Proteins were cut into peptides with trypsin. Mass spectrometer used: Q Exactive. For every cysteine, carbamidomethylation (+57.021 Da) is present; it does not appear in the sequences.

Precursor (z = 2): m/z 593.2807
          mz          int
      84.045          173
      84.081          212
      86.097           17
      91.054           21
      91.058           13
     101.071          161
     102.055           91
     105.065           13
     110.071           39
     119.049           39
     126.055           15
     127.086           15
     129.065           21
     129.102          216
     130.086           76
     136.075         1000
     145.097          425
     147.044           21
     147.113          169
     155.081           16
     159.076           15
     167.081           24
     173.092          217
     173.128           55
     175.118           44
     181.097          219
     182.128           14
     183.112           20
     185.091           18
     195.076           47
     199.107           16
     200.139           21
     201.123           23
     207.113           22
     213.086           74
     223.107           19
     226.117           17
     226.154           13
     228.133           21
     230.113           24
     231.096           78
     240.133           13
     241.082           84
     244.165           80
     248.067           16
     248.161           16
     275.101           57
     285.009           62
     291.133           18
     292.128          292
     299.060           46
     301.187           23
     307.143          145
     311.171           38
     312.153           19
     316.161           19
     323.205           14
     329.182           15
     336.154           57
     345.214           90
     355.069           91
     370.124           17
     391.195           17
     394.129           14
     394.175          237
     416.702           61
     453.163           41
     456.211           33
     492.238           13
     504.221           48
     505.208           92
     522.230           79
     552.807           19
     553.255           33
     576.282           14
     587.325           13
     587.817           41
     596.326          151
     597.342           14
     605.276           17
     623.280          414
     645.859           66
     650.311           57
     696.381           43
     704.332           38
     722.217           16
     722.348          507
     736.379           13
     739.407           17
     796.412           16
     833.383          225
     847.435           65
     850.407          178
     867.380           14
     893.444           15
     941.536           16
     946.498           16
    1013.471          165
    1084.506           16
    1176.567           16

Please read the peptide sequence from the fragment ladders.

Since the precursor at m/z 593.2807 has charge 2+, its neutral mass is 1184.547 Da.

Beginning at water plus a proton (19.018), read the y ions from the C-terminus:
y1 147.113: +128.095 = K
y2 307.143: +160.030 = C(+57.02)
y3 394.175: +87.032 = S
y4 522.230: +128.055 = Q
y5 623.280: +101.050 = T
y6 722.348: +99.068 = V
y7 850.407: +128.059 = Q
y8 1013.471: +163.064 = Y
y9 1084.506: +71.035 = A
Gap between the last y ion and the whole peptide (MH+): 101.05 = T

Start at 1.007 (a proton) and follow the b series from the N-terminus:
b2 173.092: +172.085 = a mass that would fit A + T
b3 336.154: +163.062 = Y

TAYQVTQSCK, calculated mass 1184.550 Da, is the peptide that was matched.

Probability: 0.99
Peak identities: 136.075 imm(Y); 722.348 y6; 145.097 a2; 623.280 y5; 292.128 int(YQ); 394.175 y3; 833.383 y7-NH3; 173.092 b2; 129.102 y1-H2O; 84.081 imm(K-NH3); 850.407 y7; 84.045 imm(Q-NH3); 147.113 y1; 1013.471 y8; 101.071 imm(Q); 307.143 y2; 505.208 y4-NH3; 522.230 y4; 130.086 y1-NH3; 416.702 y7-H2O++; 336.154 b3; 173.128 int(VT-CO); 504.221 y4-H2O; 311.171 int(QVT-H2O); 704.332 y6-H2O; 230.113 int(TQ); 201.123 int(VT); 228.133 int(QV); 200.139 int(QV-CO); 183.112 int(VT-H2O); 391.195 int(YQV); 1084.506 y9; 248.067 int(SC); 155.081 b2-H2O; 329.182 int(QVT)